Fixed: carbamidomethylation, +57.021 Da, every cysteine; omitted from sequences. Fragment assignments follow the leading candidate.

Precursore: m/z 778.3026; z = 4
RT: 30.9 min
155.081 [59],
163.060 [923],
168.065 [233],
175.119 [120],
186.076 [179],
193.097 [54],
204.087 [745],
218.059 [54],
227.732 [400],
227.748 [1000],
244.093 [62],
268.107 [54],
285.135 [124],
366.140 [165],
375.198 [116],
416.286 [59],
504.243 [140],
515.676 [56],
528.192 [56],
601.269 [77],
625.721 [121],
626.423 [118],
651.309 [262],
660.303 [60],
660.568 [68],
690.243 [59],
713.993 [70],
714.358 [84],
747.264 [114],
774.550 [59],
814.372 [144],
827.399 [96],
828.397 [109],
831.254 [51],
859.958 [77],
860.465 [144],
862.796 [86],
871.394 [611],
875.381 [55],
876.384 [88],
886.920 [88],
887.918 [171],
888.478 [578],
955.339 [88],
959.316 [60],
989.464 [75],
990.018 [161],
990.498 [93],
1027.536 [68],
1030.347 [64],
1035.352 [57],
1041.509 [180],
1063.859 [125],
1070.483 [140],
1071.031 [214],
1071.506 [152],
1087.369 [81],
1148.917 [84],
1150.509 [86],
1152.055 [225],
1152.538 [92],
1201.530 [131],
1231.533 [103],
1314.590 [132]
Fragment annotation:
- 175.119: y1 +R
- 375.198: y3 +AE
- 504.243: y4 +E
- 651.309: y5 +F
- 814.372: y6 +Y
- 871.394: y7 +G
- 1041.509: y9 +GL
- 1201.530: y10 +C
- 601.269: y10 2+
- 831.254: b8
- 959.316: b9 +Q
- 1030.347: b10 +A
- 515.676: b10 2+
- 1087.369: b11 +G
- 625.721: b12 2+ +Y
- 747.264: b15 2+ +GGE
- 862.796: b17 2+ +AC
- 955.339: b19 2+ +GQ
- 1035.352: b20 2+ +C
- 1063.859: b21 2+ +G
- 1148.917: b23 2+ +LG
- 244.093: GGE internal
Candidates, best first:
* GGSGHCDCQAGYGGEACGQCGLGYFEAER, probability 0.99
Mods: only the fixed ones
Chemical formula: C124H180N40O47S4
Precursor mass error: +0.2 ppm
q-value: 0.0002

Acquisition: Proteins digested either in solution (ISD) or by protein aggregation capture (PAC); optional plasma pretreatments coded SMSC and RPR; LC-MS/MS proteomics. Proteins were subjected to digestion with trypsin. Fragmented by HCD.